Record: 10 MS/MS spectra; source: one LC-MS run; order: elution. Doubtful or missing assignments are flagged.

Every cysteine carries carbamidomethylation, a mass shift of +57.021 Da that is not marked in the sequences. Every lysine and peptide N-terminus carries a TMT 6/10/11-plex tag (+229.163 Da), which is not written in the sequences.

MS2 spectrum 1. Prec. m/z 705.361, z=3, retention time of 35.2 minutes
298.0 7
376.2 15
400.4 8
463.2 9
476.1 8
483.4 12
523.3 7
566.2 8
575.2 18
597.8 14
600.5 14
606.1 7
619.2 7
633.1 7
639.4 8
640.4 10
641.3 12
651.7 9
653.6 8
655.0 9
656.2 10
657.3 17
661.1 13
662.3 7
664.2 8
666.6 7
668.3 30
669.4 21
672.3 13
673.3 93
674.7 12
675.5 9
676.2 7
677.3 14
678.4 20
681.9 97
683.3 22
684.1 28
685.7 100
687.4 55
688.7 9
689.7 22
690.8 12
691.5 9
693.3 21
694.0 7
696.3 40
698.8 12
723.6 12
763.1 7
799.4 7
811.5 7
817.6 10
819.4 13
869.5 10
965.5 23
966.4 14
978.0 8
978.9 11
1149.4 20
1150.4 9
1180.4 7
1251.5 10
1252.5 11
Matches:
1) APAQAPAEPTPTYETGQR, good, 90%
Modifications: only the fixed ones
Stretches of unproven order: A1-A5, P6-E8, P9-T10, P11-T12, E14-R18
Marked peaks:
y8++	476.1
y10++	575.2
b5	668.3
b12-H2O++	672.3
b12++	681.9
b13++	763.1
b7-NH3	819.4
b8	965.5
b8 M+1	966.4
y10	1149.4
y10 M+1	1150.4

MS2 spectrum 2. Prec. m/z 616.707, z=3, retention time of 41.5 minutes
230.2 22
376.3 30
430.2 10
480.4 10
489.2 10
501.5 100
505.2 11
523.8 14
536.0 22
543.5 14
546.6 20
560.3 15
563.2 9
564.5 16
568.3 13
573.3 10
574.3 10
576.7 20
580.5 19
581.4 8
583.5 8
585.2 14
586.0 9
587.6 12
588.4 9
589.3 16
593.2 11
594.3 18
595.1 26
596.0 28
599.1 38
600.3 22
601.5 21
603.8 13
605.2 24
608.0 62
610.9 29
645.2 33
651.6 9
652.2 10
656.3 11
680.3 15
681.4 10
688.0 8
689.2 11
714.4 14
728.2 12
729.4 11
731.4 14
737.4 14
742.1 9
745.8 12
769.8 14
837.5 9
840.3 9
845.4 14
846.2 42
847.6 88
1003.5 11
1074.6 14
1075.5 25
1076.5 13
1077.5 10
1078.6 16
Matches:
1) EKENSLEAIK, firm, 99%
Modifications: only the fixed ones
Stretches of unproven order: K2-E3
Marked peaks:
y1	376.3
b4++	480.4
y2	489.2
b5++	523.8
y3	560.3
b6++	580.5
precursor-H2O+++	610.9
b7++	645.2
b8++	680.3
y9++	745.8
b3	845.4
y7	1003.5

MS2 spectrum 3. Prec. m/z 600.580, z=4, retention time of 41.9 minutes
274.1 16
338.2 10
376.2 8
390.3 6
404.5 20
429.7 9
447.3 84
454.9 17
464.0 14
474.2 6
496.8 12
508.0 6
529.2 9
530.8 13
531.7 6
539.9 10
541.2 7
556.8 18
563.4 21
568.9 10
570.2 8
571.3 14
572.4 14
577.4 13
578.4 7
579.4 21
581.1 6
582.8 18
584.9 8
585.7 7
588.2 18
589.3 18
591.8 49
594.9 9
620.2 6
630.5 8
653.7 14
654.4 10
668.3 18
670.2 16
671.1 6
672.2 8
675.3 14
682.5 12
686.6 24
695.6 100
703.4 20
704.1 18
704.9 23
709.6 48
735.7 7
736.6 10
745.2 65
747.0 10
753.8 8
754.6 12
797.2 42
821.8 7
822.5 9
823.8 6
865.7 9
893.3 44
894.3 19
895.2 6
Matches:
1) VQNVHTGLDLTVPQHQEVR, firm, 99%
Modifications: only the fixed ones
Stretches of unproven order: V1-N3, G7-L8, D9-L10, P13-Q14, H15-E17, V18-R19
Marked peaks:
y2	274.1
y7++	447.3
b6++	454.9
y8++	496.8
b8++	539.9
b3	571.3
b10++	653.7
y5	668.3
b4	670.2
b4 M+1	671.1
b11-H2O++	695.6
b17+++	709.6
b12++	753.8
y14++	797.2
y15++	865.7
y7	893.3
y7 M+1	894.3

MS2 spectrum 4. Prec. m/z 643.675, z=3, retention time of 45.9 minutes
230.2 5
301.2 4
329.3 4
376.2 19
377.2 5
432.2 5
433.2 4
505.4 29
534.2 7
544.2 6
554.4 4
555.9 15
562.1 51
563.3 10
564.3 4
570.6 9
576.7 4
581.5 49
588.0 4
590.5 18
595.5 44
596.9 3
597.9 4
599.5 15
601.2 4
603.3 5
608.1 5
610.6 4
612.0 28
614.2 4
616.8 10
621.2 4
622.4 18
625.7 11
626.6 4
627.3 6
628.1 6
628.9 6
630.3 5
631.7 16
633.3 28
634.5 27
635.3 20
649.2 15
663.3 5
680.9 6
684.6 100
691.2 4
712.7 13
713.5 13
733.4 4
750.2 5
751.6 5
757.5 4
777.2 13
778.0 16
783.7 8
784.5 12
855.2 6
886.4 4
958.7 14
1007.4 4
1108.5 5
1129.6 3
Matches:
1) GQYTCVATSVAGEK, good, 90%
Modifications: only the fixed ones
Stretches of unproven order: G1-T4, C5-T8
Marked peaks:
y1	376.2
y1 M+1	377.2
b7++ or y2	505.4
y3-H2O	544.2
b8++	555.9
y3	562.1
y3 M+1	563.3
b9++	599.5
y10-H2O++	616.8
y10++	625.7
y4	633.3
b10++	649.2
b11++	684.6
b12++	712.7
b13++	777.2

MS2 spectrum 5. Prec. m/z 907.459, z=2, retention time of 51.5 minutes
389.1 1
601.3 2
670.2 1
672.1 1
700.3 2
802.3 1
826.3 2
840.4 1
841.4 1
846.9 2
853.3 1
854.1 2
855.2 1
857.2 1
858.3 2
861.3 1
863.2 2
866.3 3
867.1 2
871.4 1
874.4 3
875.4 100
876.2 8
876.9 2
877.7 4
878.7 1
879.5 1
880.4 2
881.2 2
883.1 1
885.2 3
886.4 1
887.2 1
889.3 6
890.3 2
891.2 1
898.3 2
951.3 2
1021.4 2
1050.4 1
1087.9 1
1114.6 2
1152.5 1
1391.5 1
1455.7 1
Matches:
1) EGGQVYGTMGGM(ox)LIR, fair, 80%
2) EGGQVYGTM(ox)GGMLIR, speculative, 10%
Too few site-determining ions to place the modification firmly.
Marked peaks for the first candidate:
b5	700.3

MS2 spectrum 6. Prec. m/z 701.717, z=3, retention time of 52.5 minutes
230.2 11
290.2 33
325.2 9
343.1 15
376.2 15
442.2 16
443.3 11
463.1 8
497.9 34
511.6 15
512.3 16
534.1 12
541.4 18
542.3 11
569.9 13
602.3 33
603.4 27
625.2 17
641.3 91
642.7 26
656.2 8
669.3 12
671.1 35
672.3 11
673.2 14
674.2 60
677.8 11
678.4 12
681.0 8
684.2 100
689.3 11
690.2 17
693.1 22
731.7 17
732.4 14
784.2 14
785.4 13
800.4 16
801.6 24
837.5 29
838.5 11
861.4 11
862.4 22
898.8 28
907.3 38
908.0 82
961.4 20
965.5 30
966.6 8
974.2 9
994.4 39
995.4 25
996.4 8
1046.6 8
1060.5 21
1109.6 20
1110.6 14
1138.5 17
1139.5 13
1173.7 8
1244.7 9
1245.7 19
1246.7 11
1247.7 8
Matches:
1) VQLAPVQGSPLIHEDDR, firm, 99%
Modifications: only the fixed ones
Stretches of unproven order: V1-A4, P5-V6, P10-L11, E14-D15, D16-R17
Marked peaks:
y2	290.2
y8++	497.9
y4	534.1
y9++	541.4
y10++	569.9
b4	641.3
y5	671.1
y13++	731.7
y6	784.2
b6	837.5
b6 M+1	838.5
b15++	907.3
b7	965.5
b7 M+1	966.6
y8	994.4
y8 M+1	995.4
b9	1109.6
b9 M+1	1110.6
y10	1138.5
y10 M+1	1139.5

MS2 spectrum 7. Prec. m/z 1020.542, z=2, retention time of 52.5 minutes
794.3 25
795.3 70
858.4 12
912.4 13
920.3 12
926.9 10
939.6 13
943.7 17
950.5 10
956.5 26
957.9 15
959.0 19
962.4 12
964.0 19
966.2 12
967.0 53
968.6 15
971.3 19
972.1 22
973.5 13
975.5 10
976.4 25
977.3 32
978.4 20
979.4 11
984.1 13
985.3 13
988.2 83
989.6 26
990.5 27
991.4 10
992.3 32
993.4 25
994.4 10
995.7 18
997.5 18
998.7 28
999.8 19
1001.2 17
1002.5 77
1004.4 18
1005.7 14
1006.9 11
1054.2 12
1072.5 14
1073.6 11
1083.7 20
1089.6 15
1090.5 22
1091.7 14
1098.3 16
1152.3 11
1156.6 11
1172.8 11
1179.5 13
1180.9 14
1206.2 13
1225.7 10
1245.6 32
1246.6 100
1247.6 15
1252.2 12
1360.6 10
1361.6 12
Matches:
1) TVSYNGVLGPECGTK, good, 90%
Modifications: only the fixed ones
Stretches of unproven order: T1-Y4, G6-V7, P10-K15
Marked peaks:
b5	794.3
y6	920.3
b7	950.5
y7	977.3
y7 M+1	978.4
y8	1090.5
y10	1246.6
y10 M+1	1247.6
y11	1360.6

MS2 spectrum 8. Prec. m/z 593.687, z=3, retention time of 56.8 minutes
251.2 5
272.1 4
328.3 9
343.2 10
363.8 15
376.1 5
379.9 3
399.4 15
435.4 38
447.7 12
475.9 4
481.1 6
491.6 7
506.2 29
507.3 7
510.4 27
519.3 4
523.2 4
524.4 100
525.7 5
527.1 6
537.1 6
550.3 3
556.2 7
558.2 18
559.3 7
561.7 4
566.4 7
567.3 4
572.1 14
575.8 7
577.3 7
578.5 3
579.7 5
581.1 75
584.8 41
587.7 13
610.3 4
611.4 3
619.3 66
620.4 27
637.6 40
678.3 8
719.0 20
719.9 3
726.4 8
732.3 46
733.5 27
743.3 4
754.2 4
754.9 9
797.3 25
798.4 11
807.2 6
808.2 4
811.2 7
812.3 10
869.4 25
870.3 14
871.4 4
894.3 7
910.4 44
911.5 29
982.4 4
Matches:
1) ISQPAALHILYAPR, firm, 99%
Modifications: only the fixed ones
Stretches of unproven order: I1-Q3, P4-A5, Y11-A12, P13-R14
Marked peaks:
y2	272.1
y8+++ or b4++	328.3
b1 or y3	343.2
b5++	363.8
b6++	399.4
y7++	435.4
y4	506.2
y4 M+1	507.3
b8++	524.4
y9++	527.1
b3	558.2
b3 M+1	559.3
b9++	581.1
precursor-H2O+++	587.7
y5	619.3
y5 M+1	620.4
b10++	637.6
y13++ or b11++	719.0
b5	726.4
y6	732.3
y6 M+1	733.5
b12++	754.9
b6	797.3
b6 M+1	798.4
y7	869.4
y7 M+1	870.3
b7	910.4
b7 M+1	911.5
y8	982.4

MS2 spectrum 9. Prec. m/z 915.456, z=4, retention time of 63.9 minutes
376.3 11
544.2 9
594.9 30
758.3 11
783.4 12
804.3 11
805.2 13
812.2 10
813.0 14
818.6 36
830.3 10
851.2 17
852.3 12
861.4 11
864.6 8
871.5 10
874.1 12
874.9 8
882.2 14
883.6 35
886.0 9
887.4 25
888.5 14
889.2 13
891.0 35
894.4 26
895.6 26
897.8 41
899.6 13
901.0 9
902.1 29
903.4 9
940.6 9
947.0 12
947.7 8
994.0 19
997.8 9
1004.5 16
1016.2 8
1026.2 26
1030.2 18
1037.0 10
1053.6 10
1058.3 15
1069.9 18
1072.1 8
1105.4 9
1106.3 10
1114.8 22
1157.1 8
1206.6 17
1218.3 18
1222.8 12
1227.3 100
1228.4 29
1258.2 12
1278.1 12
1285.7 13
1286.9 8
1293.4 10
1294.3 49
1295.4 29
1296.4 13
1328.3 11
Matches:
1) CEEGVTVTTPSMSGTGSYLALPALTNTHHELR, good, 90%
Modifications: only the fixed ones
Stretches of unproven order: C1-V5, T6-V7, P10-M12, T15-R32
Marked peaks:
b5	804.3
y23+++	818.6
y25+++	886.0
b6-H2O	887.4
b6-H2O M+1	888.5
y17++ or b17-H2O++	947.0
y18++	997.8
b7	1004.5
y19++	1026.2
y20++	1069.9
b8	1105.4
b9	1206.6
y23++	1227.3
y24++	1278.1
b10-H2O	1285.7
b10-H2O M+1	1286.9
y25++	1328.3

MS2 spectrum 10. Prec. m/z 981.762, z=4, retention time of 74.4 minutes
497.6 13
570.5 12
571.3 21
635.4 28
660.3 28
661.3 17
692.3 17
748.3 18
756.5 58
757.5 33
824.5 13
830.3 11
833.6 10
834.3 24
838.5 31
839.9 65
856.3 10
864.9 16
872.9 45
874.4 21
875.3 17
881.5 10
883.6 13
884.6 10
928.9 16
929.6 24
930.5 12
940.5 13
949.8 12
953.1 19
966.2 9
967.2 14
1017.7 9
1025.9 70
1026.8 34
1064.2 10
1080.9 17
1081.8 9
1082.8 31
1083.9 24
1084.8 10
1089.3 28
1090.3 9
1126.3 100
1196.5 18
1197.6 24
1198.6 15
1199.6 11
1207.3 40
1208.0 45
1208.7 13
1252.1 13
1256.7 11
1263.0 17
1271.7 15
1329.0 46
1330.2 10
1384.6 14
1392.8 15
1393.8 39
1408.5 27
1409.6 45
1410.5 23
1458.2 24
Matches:
1) TTIDLTHEENQYSIGNLKPDTEYEVSLISR, firm, 99%
Modifications: only the fixed ones
Stretches of unproven order: T1-D4, L5-T6, H7-E8, Y12-S13, G15-L17, P19-D20, T21-R30
Marked peaks:
b9++	635.4
b4	660.3
b10++	692.3
b11++	756.5
b6	874.4
b13++	881.5
y13++	883.6
y22+++ or b14-H2O++	928.9
y16++	1025.9
y10	1196.5
y19++	1207.3
y22++	1392.8
y12	1408.5

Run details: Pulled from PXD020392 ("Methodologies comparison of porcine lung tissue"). The sample was taken from Sus scrofa domesticus. The study compares lung proteomes of control pigs and pigs that breathed hydrogen sulfide, using this as a test case for MS2, SPS-MS3 and real-time-search MS3 acquisition of TMT-labelled peptides. All conditions are pooled in one TMT 11-plex, so each run holds a mix of control and H2S samples and differs only in acquisition method. Sample details: material: lung tissue; tmt mix: control and hydrogen sulfide inhalation lung samples; fraction: fraction 4. Digestion protease: trypsin. Fragment spectra were generated by CID and measured on Orbitrap Fusion Lumos. Fragment masses are of low resolution, good to about 0.5 m/z.